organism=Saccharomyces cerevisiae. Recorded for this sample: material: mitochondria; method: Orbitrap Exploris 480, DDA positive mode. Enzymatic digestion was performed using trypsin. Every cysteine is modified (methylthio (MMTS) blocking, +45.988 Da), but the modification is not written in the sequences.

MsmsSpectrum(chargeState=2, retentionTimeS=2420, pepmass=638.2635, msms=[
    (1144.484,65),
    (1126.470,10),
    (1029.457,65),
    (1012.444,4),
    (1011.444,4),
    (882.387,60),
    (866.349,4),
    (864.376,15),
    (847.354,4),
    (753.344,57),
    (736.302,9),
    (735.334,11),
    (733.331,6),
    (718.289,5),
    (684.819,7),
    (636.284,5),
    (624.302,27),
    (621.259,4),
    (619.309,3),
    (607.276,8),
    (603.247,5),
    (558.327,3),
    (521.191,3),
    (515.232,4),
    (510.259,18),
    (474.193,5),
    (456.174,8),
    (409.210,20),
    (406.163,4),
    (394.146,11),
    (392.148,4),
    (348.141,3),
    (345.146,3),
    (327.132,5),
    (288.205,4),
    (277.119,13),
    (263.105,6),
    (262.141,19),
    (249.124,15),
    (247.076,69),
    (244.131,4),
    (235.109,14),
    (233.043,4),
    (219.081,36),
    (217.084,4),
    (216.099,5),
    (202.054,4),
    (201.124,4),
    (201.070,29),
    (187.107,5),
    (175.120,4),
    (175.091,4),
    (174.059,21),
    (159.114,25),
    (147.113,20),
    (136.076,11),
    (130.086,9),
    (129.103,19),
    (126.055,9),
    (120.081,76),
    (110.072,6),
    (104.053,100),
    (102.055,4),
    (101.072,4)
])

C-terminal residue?
Lysine [K].

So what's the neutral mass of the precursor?
1274.512 Da. Working: subtract the proton mass 1.00728 from the m/z, then multiply by 2.

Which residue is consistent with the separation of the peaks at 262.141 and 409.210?
The gap is 147.069, which matches phenylalanine (F), residue mass 147.068.

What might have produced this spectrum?
MDFEENTFDK
Confidence in the match: 99%

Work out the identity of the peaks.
[(102.055, "imm E"), (104.053, "imm M"), (120.081, "imm F"), (129.103, "y1-H2O"), (130.086, "y1-NH3"), (147.113, "y1"), (216.099, "int. NT"), (219.081, "a2"), (235.109, "int. DF-CO"), (244.131, "y2-H2O"), (247.076, "b2"), (249.124, "int. TF"), (262.141, "y2"), (263.105, "int. DF"), (277.119, "int. FE"), (392.148, "int. DFE"), (394.146, "b3"), (406.163, "int. FEE"), (409.210, "y3"), (510.259, "y4"), (515.232, "y8++"), (521.191, "int. DFEE"), (607.276, "y5-NH3"), (624.302, "y5"), (735.334, "y6-H2O"), (753.344, "y6"), (864.376, "y7-H2O"), (882.387, "y7"), (1011.444, "y8-H2O"), (1012.444, "y8-H2O iso1"), (1029.457, "y8"), (1126.470, "y9-H2O"), (1144.484, "y9")]

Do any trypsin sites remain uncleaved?
There are none.

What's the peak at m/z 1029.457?
Assignment for m/z 1029.457: y8, i.e. the last 8 residues (FEENTFDK), charge 1+.